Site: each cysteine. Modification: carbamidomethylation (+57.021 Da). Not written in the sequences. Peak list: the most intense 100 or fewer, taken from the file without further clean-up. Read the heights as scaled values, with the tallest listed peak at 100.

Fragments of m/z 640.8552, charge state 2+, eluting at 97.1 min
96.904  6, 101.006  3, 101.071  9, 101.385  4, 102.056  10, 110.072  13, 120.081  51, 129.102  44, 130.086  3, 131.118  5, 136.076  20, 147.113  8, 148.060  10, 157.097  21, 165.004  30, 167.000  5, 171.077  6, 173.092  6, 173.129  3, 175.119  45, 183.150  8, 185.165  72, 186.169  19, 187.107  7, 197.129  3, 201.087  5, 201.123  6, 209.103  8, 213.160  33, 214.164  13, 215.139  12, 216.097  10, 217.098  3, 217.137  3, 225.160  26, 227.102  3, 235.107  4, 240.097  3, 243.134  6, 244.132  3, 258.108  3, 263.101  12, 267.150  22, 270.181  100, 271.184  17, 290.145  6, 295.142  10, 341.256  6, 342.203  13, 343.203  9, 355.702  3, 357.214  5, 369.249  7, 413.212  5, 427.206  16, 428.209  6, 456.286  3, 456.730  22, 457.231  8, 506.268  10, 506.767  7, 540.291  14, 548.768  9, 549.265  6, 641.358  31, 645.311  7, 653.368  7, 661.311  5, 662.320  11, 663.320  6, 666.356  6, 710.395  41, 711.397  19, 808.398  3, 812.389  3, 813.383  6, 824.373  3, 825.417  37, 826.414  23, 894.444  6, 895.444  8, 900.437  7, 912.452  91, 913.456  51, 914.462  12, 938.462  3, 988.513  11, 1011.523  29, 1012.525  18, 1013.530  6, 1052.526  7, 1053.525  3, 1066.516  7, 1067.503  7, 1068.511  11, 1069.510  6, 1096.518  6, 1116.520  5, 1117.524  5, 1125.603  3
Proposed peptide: GVIVSN[Deamidated]GIIHDR
Confidence: 99%
Modifications: deamidation on N6
Molecular formula: C55H93N17O18
Precursor error: +5.8 ppm
Explained intensity: 60%
Neutral mass: 1279.696 Da
Order not fixed by the main ion series: G1-V2
Peak identities: 110.072 (imm H), 129.102 (a2), 157.097 (b2), 175.119 (y1), 185.165 (int(VI-CO)), 186.169 (int(VI-CO) iso1), 187.107 (int(VS)), 213.160 (int(VI)), 270.181 (b3), 271.184 (b3 iso1), 290.145 (y2), 341.256 (a4), 355.702 (y6++), 369.249 (b4), 413.212 (y7++), 427.206 (y3), 428.209 (y3 iso1), 456.286 (b5), 456.730 (y8++), 457.231 (y8++ iso1), 506.268 (y9++), 506.767 (y9++ iso1), 540.291 (y4), 653.368 (y5), 710.395 (y6), 711.397 (y6 iso1), 808.398 (y7-NH3), 825.417 (y7), 826.414 (y7 iso1), 894.444 (y8-H2O), 912.452 (y8), 913.456 (y8 iso1), 914.462 (y8 iso2), 1011.523 (y9), 1012.525 (y9 iso1), 1013.530 (y9 iso2)

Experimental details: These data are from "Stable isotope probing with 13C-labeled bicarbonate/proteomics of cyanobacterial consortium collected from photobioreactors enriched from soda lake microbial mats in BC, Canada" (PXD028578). Cell pellets lysed in SDT buffer with bead beating and heating; FASP tryptic digestion; nanoLC on 50 cm PepMap C18 column, 260 min gradient, Q Exactive Plus Orbitrap; 13C/12C of peptides by Calis-p. Sample details: organism: cyanobacterial consortium (Candidatus Phormidium alkaliphilum with heterotrophic bacteria); material: cell pellet; treatment: 13C-bicarbonate (2% 13C); setting: stirred photobioreactor, 16:8 h light:dark. Proteins were proteolysed with trypsin. Fragmentation by HCD.